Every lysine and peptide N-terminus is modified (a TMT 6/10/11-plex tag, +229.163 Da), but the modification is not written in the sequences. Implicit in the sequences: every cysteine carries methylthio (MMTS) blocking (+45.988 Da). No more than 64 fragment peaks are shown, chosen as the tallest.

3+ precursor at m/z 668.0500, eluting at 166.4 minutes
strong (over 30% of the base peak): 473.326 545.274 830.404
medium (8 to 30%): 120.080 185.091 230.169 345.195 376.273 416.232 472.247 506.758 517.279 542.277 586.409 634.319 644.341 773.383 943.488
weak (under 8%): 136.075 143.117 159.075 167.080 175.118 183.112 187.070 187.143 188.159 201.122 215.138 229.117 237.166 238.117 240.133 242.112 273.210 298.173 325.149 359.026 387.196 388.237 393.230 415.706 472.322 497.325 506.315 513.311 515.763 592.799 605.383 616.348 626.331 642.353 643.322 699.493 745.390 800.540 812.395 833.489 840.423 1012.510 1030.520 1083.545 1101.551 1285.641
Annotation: y_2+ at 473.33 | b_3+ at 545.27 | b_6+ at 830.40 | cleaved tag at 230.17 | b_4+ at 644.34 | y_1+ at 376.27 | b_5+ at 773.38 | y_3+ at 586.41 | b_1+ at 345.20 | b_7+ at 943.49 | b_2+ at 416.23 | a_3+ at 517.28 | b_8+ at 1030.52 | y_4+ at 699.49 | a_2+ at 388.24 | b_8-H2O+ at 1012.51 | a_4+ at 616.35 | int. LS-H2O at 183.11 | y_5+ at 800.54 | int. TL-CO at 187.14 | b_11-H2O+ at 1285.64 | y_2++ at 237.17 | b_9+ at 1101.55 | int. LS at 201.12 | a_5+ at 745.39 | b_4-H2O+ at 626.33 | int. EV at 229.12 | int. EG at 187.07 | int. SA at 159.08 | b_6-H2O+ at 812.40 | b_9-H2O+ at 1083.55 | int. TL at 215.14
Sequence: DAEVEGLSATTLLPK 99%
Monoisotopic mass: 2001.1400 Da; Mass error: -5.9 ppm

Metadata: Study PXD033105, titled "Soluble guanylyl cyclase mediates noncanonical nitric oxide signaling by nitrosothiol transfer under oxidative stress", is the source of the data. The study's record names Mus musculus and Rattus norvegicus. The digest was prepared with trypsin. Acquisition was done on Q Exactive HF.